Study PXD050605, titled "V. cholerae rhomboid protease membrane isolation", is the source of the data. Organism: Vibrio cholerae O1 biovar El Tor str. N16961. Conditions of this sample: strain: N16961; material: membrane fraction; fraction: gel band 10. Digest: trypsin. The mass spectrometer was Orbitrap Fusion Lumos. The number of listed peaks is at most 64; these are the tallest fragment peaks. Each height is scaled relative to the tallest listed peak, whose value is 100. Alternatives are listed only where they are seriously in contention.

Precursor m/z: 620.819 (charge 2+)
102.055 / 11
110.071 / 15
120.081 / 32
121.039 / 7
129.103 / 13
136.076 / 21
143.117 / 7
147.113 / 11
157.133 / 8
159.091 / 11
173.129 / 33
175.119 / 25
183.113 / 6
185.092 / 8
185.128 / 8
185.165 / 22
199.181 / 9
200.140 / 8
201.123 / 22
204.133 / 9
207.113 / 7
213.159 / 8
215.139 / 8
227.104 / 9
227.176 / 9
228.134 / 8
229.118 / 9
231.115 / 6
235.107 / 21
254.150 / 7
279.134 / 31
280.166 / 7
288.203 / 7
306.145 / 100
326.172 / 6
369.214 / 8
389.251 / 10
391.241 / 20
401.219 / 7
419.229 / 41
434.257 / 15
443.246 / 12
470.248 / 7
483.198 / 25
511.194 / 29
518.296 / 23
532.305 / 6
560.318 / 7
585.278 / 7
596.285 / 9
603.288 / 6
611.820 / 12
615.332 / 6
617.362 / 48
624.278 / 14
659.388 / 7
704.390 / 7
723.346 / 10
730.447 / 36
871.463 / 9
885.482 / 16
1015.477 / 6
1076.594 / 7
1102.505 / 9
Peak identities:
| m/z | ion |
|---|---|
| 175.119 | y1 |
| 288.203 | y2 |
| 389.251 | y3 |
| 518.296 | y4 |
| 617.362 | y5 |
| 730.447 | y6 |
| 434.257 | y7++ |
| 511.194 | b4 |
| 624.278 | b5 |
| 723.346 | b6 |
| 231.115 | a2 |
| 483.198 | a4 |
| 596.285 | a5 |
| 611.820 | prec-H2O++ |
| 102.055 | Imm-E |
| 110.071 | Imm-H |
| 120.081 | Imm-F |
Call: (pyro)-QFDHLVETLR
Conf.: almost certain, 99%
Modified residues: cyclisation to pyroglutamate on the N-terminus | Formula: C56H85N15O17 | Cleavages seen: 7 of 9 | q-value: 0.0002 | Species: Vibrio cholerae